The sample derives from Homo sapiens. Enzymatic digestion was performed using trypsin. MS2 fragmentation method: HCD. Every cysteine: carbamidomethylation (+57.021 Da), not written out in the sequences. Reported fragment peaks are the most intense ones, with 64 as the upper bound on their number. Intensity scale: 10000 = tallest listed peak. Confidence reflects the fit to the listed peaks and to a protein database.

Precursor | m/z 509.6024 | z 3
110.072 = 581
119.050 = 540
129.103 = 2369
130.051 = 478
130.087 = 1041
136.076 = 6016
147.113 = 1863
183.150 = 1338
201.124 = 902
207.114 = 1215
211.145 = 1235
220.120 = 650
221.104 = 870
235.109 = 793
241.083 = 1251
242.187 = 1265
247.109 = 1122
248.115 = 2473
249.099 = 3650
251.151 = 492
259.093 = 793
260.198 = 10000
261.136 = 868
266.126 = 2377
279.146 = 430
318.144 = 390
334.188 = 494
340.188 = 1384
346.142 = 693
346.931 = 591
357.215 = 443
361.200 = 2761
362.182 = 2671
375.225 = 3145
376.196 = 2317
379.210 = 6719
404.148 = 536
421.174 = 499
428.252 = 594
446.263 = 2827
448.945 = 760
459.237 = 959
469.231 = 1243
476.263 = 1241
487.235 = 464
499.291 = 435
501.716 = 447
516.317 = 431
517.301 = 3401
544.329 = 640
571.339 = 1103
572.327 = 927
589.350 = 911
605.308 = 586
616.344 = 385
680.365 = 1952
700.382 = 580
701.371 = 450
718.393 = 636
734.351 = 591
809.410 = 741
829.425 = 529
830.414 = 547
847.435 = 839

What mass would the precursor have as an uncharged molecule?
A neutral mass of 1525.785 Da follows from (m/z − 1.00728) × 3.

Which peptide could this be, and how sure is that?
QHIPLEEYAAN[+0.9840]LK
Confidence: 0.99

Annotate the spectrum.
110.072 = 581 [immonium H]
119.050 = 540 [unknown]
129.103 = 2369 [y1-H2O+]
130.051 = 478 [unknown]
130.087 = 1041 [y1-NH3+]
136.076 = 6016 [immonium Y]
147.113 = 1863 [y1+]
183.150 = 1338 [int(IP-CO)]
201.124 = 902 [unknown]
207.114 = 1215 [int(YA-CO)]
211.145 = 1235 [int(IP)]
220.120 = 650 [unknown]
221.104 = 870 [unknown]
235.109 = 793 [int(YA)]
241.083 = 1251 [int(EE-H2O)]
242.187 = 1265 [y2-H2O+]
247.109 = 1122 [unknown]
248.115 = 2473 [b2-H2O+]
249.099 = 3650 [b2-NH3+]
251.151 = 492 [int(HI)]
259.093 = 793 [int(EE)]
260.198 = 10000 [y2+]
261.136 = 868 [unknown]
266.126 = 2377 [b2+]
279.146 = 430 [unknown]
318.144 = 390 [unknown]
334.188 = 494 [unknown]
340.188 = 1384 [int(PLE)]
346.142 = 693 [unknown]
346.931 = 591 [unknown]
357.215 = 443 [y3-H2O+]
361.200 = 2761 [b3-H2O+]
362.182 = 2671 [b3-NH3+]
375.225 = 3145 [y3+]
376.196 = 2317 [unknown]
379.210 = 6719 [b3+]
404.148 = 536 [unknown]
421.174 = 499 [int(YAAN[+0.9840])]
428.252 = 594 [y4-H2O+]
446.263 = 2827 [y4+]
448.945 = 760 [unknown]
459.237 = 959 [b4-NH3+]
469.231 = 1243 [int(PLEE)]
476.263 = 1241 [b4+]
487.235 = 464 [unknown]
499.291 = 435 [unknown]
501.716 = 447 [unknown]
516.317 = 431 [unknown]
517.301 = 3401 [y5+]
544.329 = 640 [unknown]
571.339 = 1103 [b5-H2O+]
572.327 = 927 [b5-NH3+]
589.350 = 911 [b5+]
605.308 = 586 [unknown]
616.344 = 385 [unknown]
680.365 = 1952 [y6+]
700.382 = 580 [b6-H2O+]
701.371 = 450 [b6-NH3+]
718.393 = 636 [b6+]
734.351 = 591 [unknown]
809.410 = 741 [y7+]
829.425 = 529 [b7-H2O+]
830.414 = 547 [b7-NH3+]
847.435 = 839 [b7+]

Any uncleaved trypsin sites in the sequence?
It has none.

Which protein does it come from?
Isoamyl acetate-hydrolyzing esterase 1 homolog (IAH1, Q2TAA2), residues 100 to 112.